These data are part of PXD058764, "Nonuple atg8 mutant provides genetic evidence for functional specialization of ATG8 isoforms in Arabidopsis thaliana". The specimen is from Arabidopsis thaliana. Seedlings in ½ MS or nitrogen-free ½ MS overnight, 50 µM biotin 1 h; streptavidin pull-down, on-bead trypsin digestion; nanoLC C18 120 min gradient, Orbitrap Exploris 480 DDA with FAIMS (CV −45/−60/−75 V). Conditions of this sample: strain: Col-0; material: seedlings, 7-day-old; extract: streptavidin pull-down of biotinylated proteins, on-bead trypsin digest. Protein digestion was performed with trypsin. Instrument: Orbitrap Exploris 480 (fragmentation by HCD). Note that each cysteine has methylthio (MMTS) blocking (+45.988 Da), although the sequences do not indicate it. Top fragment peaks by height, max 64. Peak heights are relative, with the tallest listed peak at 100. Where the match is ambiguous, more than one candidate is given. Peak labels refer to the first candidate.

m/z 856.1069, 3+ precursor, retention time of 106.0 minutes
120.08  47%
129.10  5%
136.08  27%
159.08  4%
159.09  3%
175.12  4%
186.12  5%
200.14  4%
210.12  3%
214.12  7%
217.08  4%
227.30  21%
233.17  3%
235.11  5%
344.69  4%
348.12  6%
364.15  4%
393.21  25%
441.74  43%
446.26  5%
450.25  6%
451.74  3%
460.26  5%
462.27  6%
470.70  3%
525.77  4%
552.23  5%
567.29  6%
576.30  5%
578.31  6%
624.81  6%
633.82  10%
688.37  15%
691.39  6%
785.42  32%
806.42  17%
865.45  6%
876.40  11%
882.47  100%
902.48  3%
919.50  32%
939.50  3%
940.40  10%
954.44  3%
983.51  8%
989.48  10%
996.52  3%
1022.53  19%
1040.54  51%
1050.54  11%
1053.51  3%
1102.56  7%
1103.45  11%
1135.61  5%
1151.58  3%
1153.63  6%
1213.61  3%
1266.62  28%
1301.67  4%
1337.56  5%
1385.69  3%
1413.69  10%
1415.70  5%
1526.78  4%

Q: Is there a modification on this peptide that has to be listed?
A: The answer is no.

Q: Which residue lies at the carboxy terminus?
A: Arginine [R].

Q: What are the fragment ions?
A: [(882.47, "y8"), (1040.54, "y10"), (120.08, "Imm-F"), (441.74, "y8(2+)"), (785.42, "y7"), (919.50, "b8"), (1266.62, "b11"), (393.21, "y7(2+)"), (1022.53, "y10-18"), (806.42, "b7"), (688.37, "y6"), (1050.54, "b9"), (1413.69, "b12"), (633.82, "b11(2+)"), (983.51, "y9"), (214.12, "b2"), (578.31, "b5"), (348.12, "internal MTD"), (865.45, "y8-17"), (450.25, "b4"), (691.39, "b6"), (462.27, "y4"), (567.29, "b10-18(2+)"), (1153.63, "y11"), (624.81, "b11-18(2+)"), (460.26, "b8(2+)"), (186.12, "a2"), (1135.61, "y11-18"), (576.30, "b10(2+)"), (525.77, "b9(2+)"), (344.69, "y6(2+)"), (159.08, "internal GT"), (1526.78, "b13"), (217.08, "internal TD"), (364.15, "internal TDF"), (175.12, "y1"), (902.48, "b8-17"), (1151.58, "b10"), (451.74, "b8-17(2+)"), (1385.69, "a12")]

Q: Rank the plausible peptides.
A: NVVHQLDLMTDFLGTPPPESISR [firm, 99%]

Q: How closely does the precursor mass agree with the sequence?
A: The theoretical value, m/z 856.1039, yields a relative error of +3.6 ppm.

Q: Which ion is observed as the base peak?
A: The ion observed at m/z 882.47 is y8. It represents the last 8 residues (PPPESISR), charge 1+.

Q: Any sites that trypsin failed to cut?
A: None present.

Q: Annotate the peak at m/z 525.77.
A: Ion b9(2+) is the peak at m/z 525.77: the first 9 residues (NVVHQLDLM), charge 2+.